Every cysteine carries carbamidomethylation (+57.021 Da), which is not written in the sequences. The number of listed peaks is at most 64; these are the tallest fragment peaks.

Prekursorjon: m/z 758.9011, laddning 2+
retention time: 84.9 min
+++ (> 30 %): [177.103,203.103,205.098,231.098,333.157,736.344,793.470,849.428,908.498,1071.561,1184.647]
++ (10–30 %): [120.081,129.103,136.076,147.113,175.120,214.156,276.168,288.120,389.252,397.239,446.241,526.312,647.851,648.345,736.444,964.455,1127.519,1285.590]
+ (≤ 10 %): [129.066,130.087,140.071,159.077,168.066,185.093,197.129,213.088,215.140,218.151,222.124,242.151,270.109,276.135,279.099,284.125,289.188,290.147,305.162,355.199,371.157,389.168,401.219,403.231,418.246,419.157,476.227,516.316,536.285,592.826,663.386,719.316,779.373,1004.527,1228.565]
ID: GFQIYDGPIHLTR
Assignment confidence: 0.99
Calculated mass: 1515.7834 Da
Explained intensity: 61%
Bond coverage: 10 of 12
Protein: Cell surface hyaluronidase CEMIP2 (CEMIP2, Q9UHN6)
Position in protein: 870-882
Protein's organism: Homo sapiens
Observed mass: 1515.788 Da
Stretches of unproven order: G1-F2, P8-I9
Peak assignments: 120.081 = immonium F | 136.076 = immonium Y | 175.120 = y(1) | 177.103 = a(2) | 197.129 = int(LT-H2O) | 205.098 = b(2) | 214.156 = int(QI-CO) | 215.140 = int(LT) | 242.151 = int(QI) | 270.109 = int(DGP) | 276.135 = int(FQ) | 276.168 = y(2) | 279.099 = int(YD) | 305.162 = a(3) | 333.157 = b(3) | 389.252 = y(3) | 397.239 = y(7)²⁺ | 418.246 = a(4) | 446.241 = b(4) | 526.312 = y(4) | 536.285 = y(9)²⁺ | 592.826 = y(10)²⁺ | 647.851 = y(11)-H2O²⁺ | 648.345 = y(11)-NH3²⁺ | 736.444 = y(6) | 793.470 = y(7) | 908.498 = y(8) | 1071.561 = y(9) | 1184.647 = y(10)

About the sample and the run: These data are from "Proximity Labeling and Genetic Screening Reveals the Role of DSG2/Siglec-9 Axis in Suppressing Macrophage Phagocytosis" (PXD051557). The analysed material came from Homo sapiens. Sample conditions: strain: A375 melanoma cell line; material: cells; extract: streptavidin enrichment of biotinylated proteins. The proteins underwent trypsin digestion. Mass spectrometer Q Exactive, fragmentation HCD.